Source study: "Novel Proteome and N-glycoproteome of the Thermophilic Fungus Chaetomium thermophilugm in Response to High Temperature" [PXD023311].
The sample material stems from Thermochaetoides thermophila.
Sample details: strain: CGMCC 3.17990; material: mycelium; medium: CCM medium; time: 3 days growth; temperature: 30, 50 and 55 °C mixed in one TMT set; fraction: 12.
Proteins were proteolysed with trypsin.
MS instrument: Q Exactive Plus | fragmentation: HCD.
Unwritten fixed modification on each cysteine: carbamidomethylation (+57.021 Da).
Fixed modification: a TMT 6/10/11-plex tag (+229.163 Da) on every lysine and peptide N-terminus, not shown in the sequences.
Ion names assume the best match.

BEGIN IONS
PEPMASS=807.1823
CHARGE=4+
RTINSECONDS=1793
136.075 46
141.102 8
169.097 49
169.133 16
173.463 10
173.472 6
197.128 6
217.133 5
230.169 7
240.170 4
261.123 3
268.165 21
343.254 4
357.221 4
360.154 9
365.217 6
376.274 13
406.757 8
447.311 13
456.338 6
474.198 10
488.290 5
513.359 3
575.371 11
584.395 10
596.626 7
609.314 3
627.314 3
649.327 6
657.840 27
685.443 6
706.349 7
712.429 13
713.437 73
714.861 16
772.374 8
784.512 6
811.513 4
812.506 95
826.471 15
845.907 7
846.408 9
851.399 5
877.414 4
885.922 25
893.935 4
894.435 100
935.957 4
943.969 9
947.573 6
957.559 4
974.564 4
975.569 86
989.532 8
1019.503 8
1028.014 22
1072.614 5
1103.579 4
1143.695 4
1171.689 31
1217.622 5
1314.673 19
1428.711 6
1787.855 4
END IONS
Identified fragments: 376.274 (y1), 447.311 (y2), 575.371 (y3), 712.429 (y4), 826.471 (y5), 989.532 (y6), 1103.579 (y7), 1217.622 (y8), 609.314 (y8²⁺), 1314.673 (y9), 657.840 (y9²⁺), 1428.711 (y10), 714.861 (y10²⁺), 772.374 (y11²⁺), 845.907 (y12²⁺), 1787.855 (y13), 894.435 (y13²⁺), 596.626 (y13³⁺), 943.969 (y14²⁺), 1028.014 (y16²⁺), 343.254 (b1), 456.338 (b2), 513.359 (b3), 584.395 (b4), 713.437 (b5), 812.506 (b6), 975.569 (b7), 1072.614 (b8), 1171.689 (b9), 649.327 (y9-NH3²⁺), 706.349 (y10-NH3²⁺), 885.922 (y13-NH3²⁺), 1019.503 (y16-NH3²⁺), 957.559 (b7-H2O), 685.443 (a5), 784.512 (a6), 947.573 (a7), 1143.695 (a9), 141.102 (int(PA-CO)), 169.097 (int(PA)), 169.133 (int(PV-CO)), 197.128 (int(PV)), 261.123 (int(YP)), 268.165 (int(VPA)), 360.154 (int(PFD)), 365.217 (int(PVPA)), 474.198 (int(PFDN)), 627.314 (int(PAVPFD)), 136.075 (immonium Y), 230.169 (whole tag), 846.408 (y12²⁺+i)
Peptide: LLGAEVYPVPAVPFDNPNNYNHQAK
Assignment confidence: confident
Alternative assignments: n/a
PTMs: only the fixed ones; Calculated mass: 3224.7024 Da; Precursor mass error: -0.7 ppm; Explained intensity: 93%; Protein match: Cysteine synthase 1 (CTHT_0069910, G0SHG2); Residues: 142-166; Order taken from the database: P10-A11